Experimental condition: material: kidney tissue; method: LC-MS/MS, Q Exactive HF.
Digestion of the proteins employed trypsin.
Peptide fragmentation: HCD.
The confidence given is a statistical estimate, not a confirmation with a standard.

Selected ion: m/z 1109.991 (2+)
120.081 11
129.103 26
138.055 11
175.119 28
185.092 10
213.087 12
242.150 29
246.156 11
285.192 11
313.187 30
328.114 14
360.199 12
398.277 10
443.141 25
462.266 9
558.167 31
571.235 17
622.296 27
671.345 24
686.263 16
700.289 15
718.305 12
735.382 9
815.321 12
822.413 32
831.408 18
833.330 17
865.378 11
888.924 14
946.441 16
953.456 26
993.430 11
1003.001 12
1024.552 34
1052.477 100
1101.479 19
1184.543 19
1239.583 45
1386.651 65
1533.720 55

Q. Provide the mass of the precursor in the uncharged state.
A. 2217.967 Da, obtained as 2 × (m/z − 1.00728).

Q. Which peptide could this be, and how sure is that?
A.
  DPDDDKFFQSAMSIC(+57.02)SSLR, probability 99%

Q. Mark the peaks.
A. y1 +R = 175.119 | y4 +SSL = 462.266 | y5 +C(+57.02) = 622.296 | y6 +I = 735.382 | y7 +S = 822.413 | y8 +M = 953.456 | y11 +QSA = 1239.583 | y12 +F = 1386.651 | y13 +F = 1533.720 | y14++ +K = 831.408 | y15++ +D = 888.924 | y16++ +D = 946.441 | y18++ +PD = 1052.477 | b2 +DP = 213.087 | b3 +D = 328.114 | b4 +D = 443.141 | b5 +D = 558.167 | b6 +K = 686.263 | b7 +F = 833.330 | b7-H2O = 815.321 | a2 = 185.092 | parent-NH3++ = 1101.479 | internal PDDDK = 571.235 | internal PDDDKF = 718.305 | immonium F = 120.081